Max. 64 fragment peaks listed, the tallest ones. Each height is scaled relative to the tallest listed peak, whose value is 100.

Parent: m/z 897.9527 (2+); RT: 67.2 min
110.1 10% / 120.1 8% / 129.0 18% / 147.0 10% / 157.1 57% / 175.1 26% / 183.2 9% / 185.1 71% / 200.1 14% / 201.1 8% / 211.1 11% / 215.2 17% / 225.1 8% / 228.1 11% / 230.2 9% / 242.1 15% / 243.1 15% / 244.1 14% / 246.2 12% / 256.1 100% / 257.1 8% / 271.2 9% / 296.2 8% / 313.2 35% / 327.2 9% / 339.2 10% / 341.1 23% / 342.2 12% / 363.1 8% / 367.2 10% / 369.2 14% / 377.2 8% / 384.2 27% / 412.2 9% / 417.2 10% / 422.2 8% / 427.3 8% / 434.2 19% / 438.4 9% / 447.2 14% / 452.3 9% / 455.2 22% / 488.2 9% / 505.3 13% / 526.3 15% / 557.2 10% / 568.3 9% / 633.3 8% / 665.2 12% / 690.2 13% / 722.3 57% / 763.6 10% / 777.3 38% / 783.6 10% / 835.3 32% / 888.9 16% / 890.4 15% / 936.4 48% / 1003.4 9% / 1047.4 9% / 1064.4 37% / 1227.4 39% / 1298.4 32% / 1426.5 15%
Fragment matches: 175.1 [y1], 246.2 [y2], 377.2 [y3], 434.2 [y4], 505.3 [y5], 665.2 [y6], 722.3 [y7], 835.3 [y8], 936.4 [y9], 1064.4 [y10], 1227.4 [y11], 1298.4 [y12], 1426.5 [y13], 185.1 [b2], 256.1 [b3], 369.2 [b4], 568.3 [b6], 417.2 [y4-NH3], 488.2 [y5-NH3], 1047.4 [y10-NH3], 157.1 [a2], 341.1 [a4], 228.1 [a3 or y2-H2O], 888.9 [prec-H2O(2+)]
Putative IDs:
1. AIAIQAYQTLGC[Carbamidomethyl]AGMAR (secure, 99%)
Molecular formula: C76H127N23O23S2
Calculated monoisotopic mass: 1793.8917 Da
Mass error: -0.5 ppm
Intensity explained: 57%
Bonds covered: 15 of 16
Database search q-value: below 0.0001
Observed mass: 1793.891 Da
Residues the ladder does not order: A1-I2

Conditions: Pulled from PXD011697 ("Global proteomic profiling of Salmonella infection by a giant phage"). The biological source of the sample is Salmonella phage SPN3US. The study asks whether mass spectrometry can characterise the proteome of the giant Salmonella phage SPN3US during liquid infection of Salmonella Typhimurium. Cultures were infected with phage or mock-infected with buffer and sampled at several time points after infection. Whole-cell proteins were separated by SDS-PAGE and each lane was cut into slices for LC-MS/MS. Peptides were produced with trypsin as the protease. Instrument used: Orbitrap Fusion Lumos. Fragments were measured at unit resolution, so match them within 0.5 m/z.